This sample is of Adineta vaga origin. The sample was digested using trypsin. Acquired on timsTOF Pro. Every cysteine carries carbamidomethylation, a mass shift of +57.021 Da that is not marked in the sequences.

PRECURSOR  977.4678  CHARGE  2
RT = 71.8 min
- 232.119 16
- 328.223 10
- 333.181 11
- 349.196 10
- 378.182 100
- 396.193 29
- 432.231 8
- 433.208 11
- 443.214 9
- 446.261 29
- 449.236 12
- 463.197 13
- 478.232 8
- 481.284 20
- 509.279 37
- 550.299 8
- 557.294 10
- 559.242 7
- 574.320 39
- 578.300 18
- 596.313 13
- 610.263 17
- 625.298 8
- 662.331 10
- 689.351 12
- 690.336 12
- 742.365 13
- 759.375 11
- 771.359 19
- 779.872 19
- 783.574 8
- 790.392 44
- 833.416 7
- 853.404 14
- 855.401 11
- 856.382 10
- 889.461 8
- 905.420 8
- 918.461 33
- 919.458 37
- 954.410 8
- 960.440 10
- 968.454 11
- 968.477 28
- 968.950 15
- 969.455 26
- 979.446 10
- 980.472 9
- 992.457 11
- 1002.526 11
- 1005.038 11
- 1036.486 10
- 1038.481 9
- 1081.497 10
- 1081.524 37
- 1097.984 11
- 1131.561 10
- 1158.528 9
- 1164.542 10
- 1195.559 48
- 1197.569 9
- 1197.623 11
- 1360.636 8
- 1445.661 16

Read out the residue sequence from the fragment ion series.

Precursor record: m/z 977.4678 | charge 2+ | neutral mass 1952.921 Da.

y ladder as read from the C-terminus, with water plus a proton (19.018) as the base:
y 333.181: +314.163 = a gap, perhaps K + W
y 446.261: +113.080 = L/I
y 574.320: +128.059 = Q
y 689.351: +115.031 = D
y 790.392: +101.041 = T
y 918.461: +128.069 = Q
y 1081.524: +163.063 = Y
y 1195.559: +114.035 = N
y 1445.661: +250.102 = a gap, perhaps S + Y
The gap from the last y ion to the whole peptide (MH+) is 508.27, which corresponds to residues not identified by this step

Reading the b ions from the N-terminus, with a proton (1.007) as the start:
b 396.193: +395.186 = residues not identified by this step
b 509.279: +113.086 = L/I
b 596.313: +87.034 = S
b 759.375: +163.062 = Y
b 1036.486: +277.111 = a gap, perhaps N + Y
b 1164.542: +128.056 = Q

From these steps alone: [gap 395.186]LSYNYQTDQL[gap 314.163]. Each L may be isoleucine.

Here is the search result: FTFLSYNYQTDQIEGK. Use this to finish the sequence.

FTF accounts for the 395.186 gap (calc. 395.185).
EGK accounts for the 314.163 gap (calc. 314.159).
Calculated mass 1952.916 Da; observed 1952.921 Da.

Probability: 0.99
Peaks accounted for:
333.181	y3
378.182	b3-H2O
396.193	b3
446.261	y4
478.232	LSYN internal
481.284	a4
509.279	b4
557.294	y5-NH3
574.320	y5
578.300	b5-H2O
596.313	b5
689.351	y6
759.375	b6
771.359	y13-NH3²⁺
779.872	y13²⁺
790.392	y7
853.404	y14²⁺
855.401	b7-H2O
856.382	b7-NH3
918.461	y8
919.458	y8 M+1
968.454	precursor-H2O²⁺
968.950	precursor-NH3²⁺
969.455	precursor-NH3²⁺ M+1
1036.486	b8
1081.524	y9
1164.542	b9
1195.559	y10
1445.661	y12